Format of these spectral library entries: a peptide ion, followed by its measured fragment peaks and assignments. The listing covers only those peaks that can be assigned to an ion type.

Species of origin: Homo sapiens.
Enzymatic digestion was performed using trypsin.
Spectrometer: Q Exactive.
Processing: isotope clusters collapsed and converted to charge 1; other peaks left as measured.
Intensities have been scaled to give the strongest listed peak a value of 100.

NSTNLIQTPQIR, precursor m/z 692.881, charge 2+
1) pic 101.0715 / 40 "imm. Q"
2) pic 174.0874 / 16 "a2"
3) pic 175.1195 / 78 "y1"
4) pic 202.0828 / 33 "b2"
5) pic 285.1196 / 17 "b3-H2O"
6) pic 311.1712 / 15 "TNL-H2O internal"
7) pic 329.1822 / 27 "TNL internal"
8) pic 400.1492 / 18 "b4-NH3"
9) pic 496.2871 / 14 "y4-NH3"
10) pic 513.2340 / 13 "b5-NH3"
11) pic 513.3148 / 54 "y4"
12) pic 530.2592 / 20 "b5"
13) pic 614.3628 / 39 "y5"
14) pic 724.4084 / 28 "y6-H2O"
15) pic 742.4227 / 100 "y6"
16) pic 855.5073 / 83 "y7"
17) pic 968.5875 / 15 "y8"
18) pic 1082.6403 / 17 "y9"
Match confidence: 0.99

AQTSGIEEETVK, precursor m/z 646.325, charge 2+
1) pic 101.0715 / 34 "imm. Q"
2) pic 102.0555 / 16 "imm. E"
3) pic 129.1027 / 100 "y1-H2O"
4) pic 130.0867 / 26 "y1-NH3"
5) pic 147.1130 / 41 "y1"
6) pic 183.0771 / 43 "b2-NH3"
7) pic 200.1035 / 56 "b2"
8) pic 301.1511 / 9 "b3"
9) pic 347.2296 / 12 "y3"
10) pic 734.3598 / 20 "y6"
11) pic 847.4375 / 9 "y7"
12) pic 904.4587 / 16 "y8"
13) pic 1092.5458 / 29 "y10"
Match confidence: 0.99

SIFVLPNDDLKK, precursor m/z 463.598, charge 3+
1) pic 120.0812 / 58 "imm. F"
2) pic 129.1026 / 29 "y1-H2O"
3) pic 130.0865 / 12 "y1-NH3"
4) pic 147.1129 / 13 "y1"
5) pic 173.1290 / 100 "a2"
6) pic 183.1499 / 4 "LP-CO internal"
7) pic 185.1655 / 7 "VL-CO internal"
8) pic 201.1238 / 18 "b2"
9) pic 211.1445 / 2 "LP internal"
10) pic 212.1030 / 4 "PN internal"
11) pic 213.1605 / 2 "VL internal"
12) pic 219.1496 / 42 "FV-CO internal"
13) pic 233.1657 / 5 "IF-CO internal"
14) pic 242.1868 / 3 "LK internal"
15) pic 247.1447 / 30 "FV internal"
16) pic 261.1580 / 2 "IF internal"
17) pic 275.2084 / 3 "y2"
18) pic 348.1909 / 2 "b3"
19) pic 388.2917 / 2 "y3"
20) pic 442.1572 / 8 "PNDD internal"
21) pic 503.3173 / 4 "y4"
22) pic 555.2414 / 7 "PNDDL internal"
23) pic 618.3490 / 2 "y5"
24) pic 683.3342 / 3 "PNDDLK internal"
25) pic 732.3889 / 6 "y6"
26) pic 829.4406 / 55 "y7"
27) pic 942.5256 / 6 "y8"
Match confidence: 0.99

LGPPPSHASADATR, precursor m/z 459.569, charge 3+
1) pic 110.0717 / 16 "imm. H"
2) pic 112.0874 / 11 "imm. R-NH3"
3) pic 143.1181 / 8 "a2"
4) pic 158.0925 / 14 "y1-NH3"
5) pic 171.1136 / 13 "b2"
6) pic 175.1195 / 89 "y1"
7) pic 223.1082 / 9 "y4-NH3++"
8) pic 347.2045 / 19 "y3"
9) pic 462.2327 / 8 "y4"
10) pic 516.2587 / 20 "PPPSH internal"
11) pic 620.3007 / 23 "y6"
12) pic 691.3394 / 28 "y7"
13) pic 828.3968 / 14 "y8"
14) pic 1012.4795 / 46 "y10"
15) pic 1109.5343 / 100 "y11"
Match confidence: 0.99

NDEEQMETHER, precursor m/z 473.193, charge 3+
1) pic 101.0715 / 27 "imm. Q"
2) pic 102.0554 / 29 "imm. E"
3) pic 104.0531 / 8 "imm. M"
4) pic 110.0717 / 44 "imm. H"
5) pic 112.0875 / 11 "imm. R-NH3"
6) pic 158.0927 / 14 "y1-NH3"
7) pic 175.1195 / 100 "y1"
8) pic 202.0830 / 7 "a2"
9) pic 304.1618 / 10 "y2"
10) pic 441.2239 / 12 "y3"
11) pic 542.2676 / 23 "y4"
12) pic 671.3103 / 15 "y5"
13) pic 802.3531 / 13 "y6"
14) pic 913.3909 / 10 "y7-NH3"
Match confidence: 0.99